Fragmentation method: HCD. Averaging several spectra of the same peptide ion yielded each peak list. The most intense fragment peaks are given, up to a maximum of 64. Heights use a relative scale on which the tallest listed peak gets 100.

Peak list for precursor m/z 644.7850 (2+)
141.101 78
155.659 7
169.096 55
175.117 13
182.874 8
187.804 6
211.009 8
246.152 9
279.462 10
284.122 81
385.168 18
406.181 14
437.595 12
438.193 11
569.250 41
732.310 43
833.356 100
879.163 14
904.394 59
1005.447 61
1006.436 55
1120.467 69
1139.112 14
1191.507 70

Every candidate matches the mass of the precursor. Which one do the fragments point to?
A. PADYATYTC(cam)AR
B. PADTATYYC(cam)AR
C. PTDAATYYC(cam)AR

Option B. Matched b and y ions stand at 8 for A, 13 for B and 9 for C.

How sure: confident, 99%
Interpreted peaks:
  175.117 y1
  246.152 y2
  406.181 y3
  569.250 y4
  732.310 y5
  833.356 y6
  904.394 y7
  1005.447 y8
  1120.467 y9
  1191.507 y10
  169.096 b2
  284.122 b3
  385.168 b4
  438.193 b5-H2O
  141.101 a2
  1006.436 y8 isotope